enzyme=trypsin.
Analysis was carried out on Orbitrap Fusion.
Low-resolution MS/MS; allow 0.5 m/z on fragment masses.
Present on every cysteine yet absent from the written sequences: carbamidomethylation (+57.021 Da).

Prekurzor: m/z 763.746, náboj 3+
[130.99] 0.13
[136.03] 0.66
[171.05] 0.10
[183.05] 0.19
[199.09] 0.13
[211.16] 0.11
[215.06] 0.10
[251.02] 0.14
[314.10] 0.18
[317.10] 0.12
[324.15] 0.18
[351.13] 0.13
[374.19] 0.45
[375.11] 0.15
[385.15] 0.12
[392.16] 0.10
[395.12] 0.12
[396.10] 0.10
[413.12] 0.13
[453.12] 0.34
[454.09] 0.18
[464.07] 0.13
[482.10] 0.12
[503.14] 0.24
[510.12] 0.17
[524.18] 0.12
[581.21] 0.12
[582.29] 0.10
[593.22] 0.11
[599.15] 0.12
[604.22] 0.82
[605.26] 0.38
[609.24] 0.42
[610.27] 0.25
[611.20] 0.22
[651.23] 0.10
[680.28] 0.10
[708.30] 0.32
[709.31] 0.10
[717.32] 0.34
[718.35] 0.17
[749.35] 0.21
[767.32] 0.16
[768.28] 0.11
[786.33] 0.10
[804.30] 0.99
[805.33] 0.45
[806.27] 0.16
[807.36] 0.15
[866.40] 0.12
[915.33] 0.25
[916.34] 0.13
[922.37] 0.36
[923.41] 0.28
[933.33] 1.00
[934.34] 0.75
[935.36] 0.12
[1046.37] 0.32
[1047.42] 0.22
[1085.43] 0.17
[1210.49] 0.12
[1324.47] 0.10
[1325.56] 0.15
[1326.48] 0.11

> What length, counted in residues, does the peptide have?
22 residues in total.

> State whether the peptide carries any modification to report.
No modification to report.

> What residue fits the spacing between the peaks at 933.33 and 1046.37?
The residue mass of leucine or isoleucine (L/I) is 113.08, which matches the gap of 113.04.

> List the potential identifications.
- SAPLLEGVVVDYIESLTEGGLK	0.99

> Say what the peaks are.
{"y9": 933.33, "y8": 804.30, "y6": 604.22, "y9 isotope": 934.34, "imm Y": 136.03, "y8 isotope": 805.33, "y4": 374.19, "y7": 717.32, "y10": 1046.37, "y9-H2O": 915.33, "y5": 503.14, "y10 isotope": 1047.42, "b8-H2O": 749.35, "y7 isotope": 718.35, "b8": 767.32, "y4 isotope": 375.11, "b4-H2O": 351.13, "a2": 130.99, "b5-H2O": 464.07, "b9": 866.40, "b5": 482.10, "y3": 317.10, "b6-H2O": 593.22, "y12": 1324.47, "y8-H2O": 786.33}